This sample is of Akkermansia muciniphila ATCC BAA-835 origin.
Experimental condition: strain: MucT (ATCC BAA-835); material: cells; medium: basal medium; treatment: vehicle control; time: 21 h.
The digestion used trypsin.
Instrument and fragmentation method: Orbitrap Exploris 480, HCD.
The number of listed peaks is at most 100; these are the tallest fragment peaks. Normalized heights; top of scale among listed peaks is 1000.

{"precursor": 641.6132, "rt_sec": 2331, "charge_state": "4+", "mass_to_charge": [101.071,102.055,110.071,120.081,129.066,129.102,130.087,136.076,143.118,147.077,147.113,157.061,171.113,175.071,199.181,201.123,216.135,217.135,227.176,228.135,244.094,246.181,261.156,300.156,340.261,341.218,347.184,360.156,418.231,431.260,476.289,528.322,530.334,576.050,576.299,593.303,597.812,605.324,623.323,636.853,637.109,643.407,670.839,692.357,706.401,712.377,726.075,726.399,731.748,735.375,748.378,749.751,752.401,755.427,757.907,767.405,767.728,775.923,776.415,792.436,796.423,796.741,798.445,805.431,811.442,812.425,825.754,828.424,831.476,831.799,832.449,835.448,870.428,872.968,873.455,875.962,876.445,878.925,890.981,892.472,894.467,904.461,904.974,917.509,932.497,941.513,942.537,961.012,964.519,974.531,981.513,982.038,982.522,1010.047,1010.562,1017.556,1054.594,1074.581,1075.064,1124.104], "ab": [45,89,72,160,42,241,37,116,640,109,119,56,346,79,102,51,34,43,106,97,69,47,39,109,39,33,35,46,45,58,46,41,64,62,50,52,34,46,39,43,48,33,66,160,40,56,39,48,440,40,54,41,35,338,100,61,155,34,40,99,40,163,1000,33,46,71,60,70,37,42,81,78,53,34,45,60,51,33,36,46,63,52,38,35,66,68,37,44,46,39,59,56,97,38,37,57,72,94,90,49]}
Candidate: AVEAPLRQLACNAGREGALIVANVK (99%)
Monoisotopic mass: 2562.4064 Da | Precursor mass error: +6.7 ppm | Explained intensity: 51% | Taxon: Akkermansia muciniphila
Explained peaks: imm. Q (101.07); imm. E (102.06); int AG (129.07); y1-H2O (129.10); y1-NH3 (130.09); a2 (143.12); y1 (147.11); b2 (171.11); int LI-CO (199.18); y4 2+ (216.14); int LI (227.18); y2 (246.18); b3 (300.16); y4 (431.26); y5 (530.33); precursor-H2O 4+ (637.11); y6 (643.41); y14 2+ (706.40); y21 3+ (731.75); y22 3+ (755.43); y15 2+ (757.91); b15-NH3 2+ (767.41); b15 2+ (775.92); y23 3+ (798.45); y24 3+ (831.48); b18 2+ (904.46); b19 2+ (961.01); b20 2+ (1017.56); y22-NH3 2+ (1124.10)